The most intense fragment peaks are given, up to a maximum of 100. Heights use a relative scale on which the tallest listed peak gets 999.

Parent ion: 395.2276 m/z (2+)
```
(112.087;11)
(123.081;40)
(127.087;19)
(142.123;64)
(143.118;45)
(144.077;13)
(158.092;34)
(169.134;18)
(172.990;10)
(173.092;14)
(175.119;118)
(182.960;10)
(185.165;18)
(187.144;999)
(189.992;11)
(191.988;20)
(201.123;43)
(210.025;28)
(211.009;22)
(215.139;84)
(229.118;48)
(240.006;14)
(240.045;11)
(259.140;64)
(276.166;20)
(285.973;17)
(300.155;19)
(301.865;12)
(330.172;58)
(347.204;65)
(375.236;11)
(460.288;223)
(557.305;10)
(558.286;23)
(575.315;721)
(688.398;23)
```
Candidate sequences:
#1 TIDLATR, 99%
Modified residues: none
Molecular formula: C33H60N10O12
Share of listed intensity explained: 85%
Backbone bonds with an ion: 6 of 6
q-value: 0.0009
Protein's organism: Synechococcus elongatus
Observed mass: 788.441 Da
Stretches of unproven order: none
Peaks accounted for: y1 at 175.119 | y2 at 276.166 | y3 at 347.204 | y4 at 460.288 | y5 at 575.315 | y6 at 688.398 | b2 at 215.139 | y1-NH3 at 158.092 | y2-NH3 at 259.140 | y5-H2O at 557.305 | y5-NH3 at 558.286 | a2 at 187.144 | int AT at 173.092 | int ID-CO at 201.123 | int ID at 229.118 | int DLA at 300.155 | immonium R-NH3 at 112.087

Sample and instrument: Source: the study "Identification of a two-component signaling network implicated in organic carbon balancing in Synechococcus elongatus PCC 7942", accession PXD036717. Sample: Synechococcus elongatus PCC 7942 = FACHB-805. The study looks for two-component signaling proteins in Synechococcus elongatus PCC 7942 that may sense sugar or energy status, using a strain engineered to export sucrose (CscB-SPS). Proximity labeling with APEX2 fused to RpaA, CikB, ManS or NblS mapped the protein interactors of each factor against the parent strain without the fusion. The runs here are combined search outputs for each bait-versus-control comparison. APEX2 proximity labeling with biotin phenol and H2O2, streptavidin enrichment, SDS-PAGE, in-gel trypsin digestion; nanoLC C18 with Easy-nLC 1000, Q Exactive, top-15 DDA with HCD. Conditions of this sample: strain: PCC 7942; material: cells; genotype: sucrose export strain (CscB-SPS); extract: streptavidin-enriched biotinylated proteins; comparison: ManS-APEX2 bait versus parent strain without fusion. Cleavage enzyme: trypsin. The peptides were measured on Q Exactive. Fragment peaks have been charge-reduced to 1+ wherever their charge could be determined.